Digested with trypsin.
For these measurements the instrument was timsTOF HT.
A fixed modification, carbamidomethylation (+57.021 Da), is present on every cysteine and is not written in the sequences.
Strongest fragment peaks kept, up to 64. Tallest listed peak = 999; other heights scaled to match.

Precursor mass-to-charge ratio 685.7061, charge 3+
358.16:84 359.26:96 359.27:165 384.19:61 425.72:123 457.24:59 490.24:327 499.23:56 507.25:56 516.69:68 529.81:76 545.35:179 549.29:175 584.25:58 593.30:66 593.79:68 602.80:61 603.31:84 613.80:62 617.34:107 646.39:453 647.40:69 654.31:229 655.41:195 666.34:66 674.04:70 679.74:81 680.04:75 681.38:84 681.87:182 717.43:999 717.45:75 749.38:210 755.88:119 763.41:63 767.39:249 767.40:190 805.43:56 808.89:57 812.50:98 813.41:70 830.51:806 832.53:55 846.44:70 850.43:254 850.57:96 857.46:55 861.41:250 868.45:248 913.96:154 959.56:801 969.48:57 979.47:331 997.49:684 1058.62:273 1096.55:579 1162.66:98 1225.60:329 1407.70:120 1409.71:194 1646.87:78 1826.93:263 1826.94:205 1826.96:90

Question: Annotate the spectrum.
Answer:
- 359.27: y3
- 529.81: y9^2+
- 545.35: y4
- 646.39: y5
- 654.31: b7
- 680.04: p-17^3+
- 717.43: y6
- 749.38: b8-18
- 767.39: b8
- 812.50: y7-18
- 830.51: y7
- 850.43: b9-18
- 868.45: b9
- 959.56: y8
- 969.48: a10
- 979.47: b10-18
- 997.49: b10
- 1058.62: y9
- 1096.55: b11
- 1225.60: b12
- 1409.71: b14

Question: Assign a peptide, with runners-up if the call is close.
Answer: VPSPGESITEVEIATWLVK [0.98]

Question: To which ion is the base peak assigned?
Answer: m/z 717.43 is due to y6, that is, the last 6 residues (ATWLVK), charge 1+.

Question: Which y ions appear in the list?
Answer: y3, y4, y5, y6, y7, y8 and y9.

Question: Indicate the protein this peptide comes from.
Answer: Dihydrolipoyllysine-residue succinyltransferase component of 2-oxoglutarate dehydrogenase complex (D1632_12020, A0A3M7L6J6), residues 8 to 26; number of other genes with the same peptide: 1.

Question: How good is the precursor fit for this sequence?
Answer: Since the calculated m/z is 685.7051, the error works out to +1.4 ppm.